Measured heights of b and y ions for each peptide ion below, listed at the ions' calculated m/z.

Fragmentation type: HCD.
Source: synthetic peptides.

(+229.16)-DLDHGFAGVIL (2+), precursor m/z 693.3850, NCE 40
245.186	3	y2+
345.197	4	b1+
384.198	100	b5++
457.732	30	b6++
493.251	22	b7++
521.761	24	b8++
573.308	25	b3+
710.367	5	b4+
767.389	5	b5+
914.457	1	b6+
985.494	1	b7+
1042.516	2	b8+

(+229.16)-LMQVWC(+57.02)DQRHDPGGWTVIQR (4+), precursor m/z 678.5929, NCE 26
175.119	10	y1+
303.178	8	y2+
343.254	5	b1+
401.732	4	y6++
416.262	32	y3+
474.295	7	b2+
507.280	84	y9++
515.330	31	y4+
517.271	5	y13+++
564.793	10	y10++
566.940	98	b11+++
602.353	38	b3+
616.378	54	y5+
618.298	20	b13+++
637.305	22	b14+++
670.983	24	y16+++
699.331	27	b15+++
701.422	50	b4+
723.863	6	b9++
733.014	13	b16+++
775.403	8	y13++
792.392	10	b10++
802.457	7	y6+
832.916	17	y14++
849.906	100	b11++
859.478	11	y7+
912.932	33	y15++
916.500	15	y8+
955.454	10	b14++
1005.971	11	y16++
1013.553	39	y9+
1048.493	7	b15++

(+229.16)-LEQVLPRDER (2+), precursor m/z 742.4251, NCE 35
175.119	33	y1+
304.162	100	y2+
343.254	16	b1+
419.188	8	y3+
472.297	18	b2+
506.780	2	y8++
533.335	4	b7++
571.302	2	y9++
590.848	13	b8++
600.355	21	b3+
655.369	20	b9++
672.342	5	y5+
699.424	24	b4+
785.426	2	y6+
812.508	24	b5+
884.495	2	y7+
1012.553	2	y8+
1065.662	2	b7+
1141.596	2	y9+
1180.689	27	b8+
1309.731	6	b9+

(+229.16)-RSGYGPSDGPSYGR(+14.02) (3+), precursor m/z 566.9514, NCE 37
189.135	77	y1+
193.639	2	b1++
237.155	2	b2++
246.156	4	y2+
265.666	3	b3++
297.156	9	y5++
325.666	2	y6++
347.198	3	b4++
375.708	10	b5++
409.219	6	y3+
424.235	8	b6++
467.751	7	b7++
475.222	7	y9++
496.251	11	y4+
503.733	1	y10++
525.264	100	b8++
530.325	1	b3+
553.775	18	b9++
593.304	18	y5+
602.301	2	b10++
645.817	12	b11++
650.326	66	y6+
693.388	3	b4+
727.349	4	b12++
750.410	6	b5+
755.860	100	b13++
765.353	15	y7+
852.385	12	y8+
949.437	4	y9+
1006.459	2	y10+
1049.521	3	b8+
1106.543	2	b9+

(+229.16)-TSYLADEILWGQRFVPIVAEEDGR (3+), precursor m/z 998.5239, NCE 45
175.119	22	y1+
232.140	100	y2+
331.218	19	b1+
347.167	12	y3+
418.250	23	b2+
476.210	8	y4+
581.313	33	b3+
605.253	4	y5+
676.290	7	y6+
694.397	21	b4+
765.434	10	b5+
775.358	4	y7+
880.461	41	b6+
881.970	4	b13++
888.442	2	y8+
955.504	3	b14++
985.495	20	y9+
1005.038	2	b15++
1009.504	37	b7+
1057.555	1	y18++
1084.563	6	y10+
1122.588	10	b8+
1231.632	5	y11+
1235.672	5	b9+

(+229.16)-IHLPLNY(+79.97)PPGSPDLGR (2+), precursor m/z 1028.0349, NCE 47
175.119	29	y1+
232.140	6	y2+
343.254	100	b1+
345.224	58	y3+
460.251	4	y4+
480.313	70	b2+
557.304	11	y5+
593.397	16	b3+
644.336	4	y6+
690.450	1	b4+
701.358	3	y7+
798.410	6	y8+
803.534	1	b5+
895.463	10	y9+
917.577	2	b6+
1462.673	2	y13+

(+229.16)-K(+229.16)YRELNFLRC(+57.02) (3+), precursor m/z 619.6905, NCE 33
179.048	100	y1+
294.218	13	b1++
335.150	9	y2+
453.800	26	b3++
518.321	17	b4++
587.428	9	b1+
595.302	9	y4+
631.885	30	b6++
635.822	9	y9++
705.419	43	b7++
761.961	43	b8++
822.429	17	y6+
951.472	9	y7+

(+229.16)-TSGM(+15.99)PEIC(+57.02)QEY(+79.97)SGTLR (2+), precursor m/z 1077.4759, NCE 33
175.119	100	y1+
288.203	23	y2+
331.218	87	b1+
389.251	16	y3+
418.250	52	b2+
446.272	26	y4+
475.271	55	b3+
533.304	24	y5+
622.307	92	b4+
719.360	4	b5+
766.826	10	y12++
776.334	38	y6+
848.402	27	b6+
905.376	11	y7+
961.486	29	b7+
1033.435	7	y8+
1121.517	11	b8+
1193.466	36	y9+
1249.575	8	b9+
1306.550	32	y10+
1378.618	7	b10+
1435.592	8	y11+
1532.645	78	y12+
1679.681	5	y13+
1736.702	5	y14+
1823.734	5	y15+